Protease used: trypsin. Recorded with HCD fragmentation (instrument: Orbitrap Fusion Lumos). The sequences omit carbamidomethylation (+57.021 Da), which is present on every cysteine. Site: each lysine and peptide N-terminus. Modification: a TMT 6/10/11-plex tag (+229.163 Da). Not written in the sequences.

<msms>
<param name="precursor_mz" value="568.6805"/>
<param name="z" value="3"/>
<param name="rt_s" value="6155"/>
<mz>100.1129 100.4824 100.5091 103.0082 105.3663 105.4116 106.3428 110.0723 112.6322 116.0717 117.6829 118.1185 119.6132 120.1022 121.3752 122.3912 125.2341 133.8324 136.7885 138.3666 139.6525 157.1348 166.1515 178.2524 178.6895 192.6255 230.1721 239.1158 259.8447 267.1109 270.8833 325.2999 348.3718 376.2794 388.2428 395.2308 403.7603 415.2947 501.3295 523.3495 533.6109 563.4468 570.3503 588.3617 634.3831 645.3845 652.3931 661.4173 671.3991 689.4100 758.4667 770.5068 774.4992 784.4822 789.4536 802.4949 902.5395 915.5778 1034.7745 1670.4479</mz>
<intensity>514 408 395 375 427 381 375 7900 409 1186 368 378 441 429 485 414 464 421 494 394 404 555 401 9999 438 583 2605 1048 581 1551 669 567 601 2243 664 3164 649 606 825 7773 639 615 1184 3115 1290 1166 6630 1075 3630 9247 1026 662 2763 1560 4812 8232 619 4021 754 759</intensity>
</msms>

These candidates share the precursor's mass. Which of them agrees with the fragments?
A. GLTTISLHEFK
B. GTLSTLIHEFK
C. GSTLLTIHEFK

Candidate B.

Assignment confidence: confident
Peak identities: 110.0723 H immonium, 230.1721 tag ion, 239.1158 internal HE-CO, 267.1109 internal HE, 376.2794 y1, 388.2428 b2, 395.2308 y4²⁺, 501.3295 b3, 523.3495 y2, 570.3503 b4-H2O, 588.3617 b4, 634.3831 y3-H2O, 652.3931 y3, 661.4173 a5, 671.3991 b5-H2O, 689.4100 b5, 774.4992 a6, 784.4822 b6-H2O, 789.4536 y4, 802.4949 b6, 902.5395 y5, 915.5778 b7